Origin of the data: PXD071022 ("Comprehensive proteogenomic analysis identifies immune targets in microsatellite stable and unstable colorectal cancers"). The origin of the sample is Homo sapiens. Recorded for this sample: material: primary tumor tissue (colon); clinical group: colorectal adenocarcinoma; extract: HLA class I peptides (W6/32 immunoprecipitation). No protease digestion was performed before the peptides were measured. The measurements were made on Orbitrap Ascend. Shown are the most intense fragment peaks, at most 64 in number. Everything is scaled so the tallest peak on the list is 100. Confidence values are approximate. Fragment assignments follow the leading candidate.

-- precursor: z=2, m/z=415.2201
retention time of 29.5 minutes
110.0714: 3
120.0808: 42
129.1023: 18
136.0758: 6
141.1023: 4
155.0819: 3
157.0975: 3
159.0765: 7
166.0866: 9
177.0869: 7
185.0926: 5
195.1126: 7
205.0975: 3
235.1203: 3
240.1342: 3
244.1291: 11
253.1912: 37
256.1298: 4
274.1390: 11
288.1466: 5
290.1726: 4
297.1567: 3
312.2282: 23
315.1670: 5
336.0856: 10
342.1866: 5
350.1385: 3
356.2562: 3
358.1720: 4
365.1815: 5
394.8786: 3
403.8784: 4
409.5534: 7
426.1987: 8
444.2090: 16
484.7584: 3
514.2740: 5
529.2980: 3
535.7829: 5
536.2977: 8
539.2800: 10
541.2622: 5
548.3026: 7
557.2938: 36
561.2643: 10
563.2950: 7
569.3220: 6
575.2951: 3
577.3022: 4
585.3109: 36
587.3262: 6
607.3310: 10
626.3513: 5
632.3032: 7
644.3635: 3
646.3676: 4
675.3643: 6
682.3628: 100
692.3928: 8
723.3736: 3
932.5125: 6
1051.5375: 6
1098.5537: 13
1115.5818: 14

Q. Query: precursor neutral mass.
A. 828.426 Da, found by subtracting 1.00728 from the m/z and multiplying the difference by 2.

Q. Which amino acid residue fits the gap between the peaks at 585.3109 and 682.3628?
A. The distance between the peaks is 97.0519, which fits the residue mass of proline (P), 97.0528.

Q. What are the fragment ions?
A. 120.0808 -> imm(F), 342.1866 -> b7(2+), 358.1720 -> y5, 514.2740 -> y6, 536.2977 -> internal-PARPGG, 569.3220 -> b5, 585.3109 -> y7, 682.3628 -> y8

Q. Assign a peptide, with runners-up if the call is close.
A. FPARPGGAG
How sure: 99%

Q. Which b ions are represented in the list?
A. b5 and b7.

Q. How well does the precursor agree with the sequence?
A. The theoretical value, m/z 415.2194, yields a relative error of +1.7 ppm.

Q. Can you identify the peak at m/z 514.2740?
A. m/z 514.2740 is identified as y6, representing the last 6 residues (RPGGAG), charge 1+.

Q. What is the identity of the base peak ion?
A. What appears at m/z 682.3628 is y8, namely the last 8 residues (PARPGGAG), charge 1+.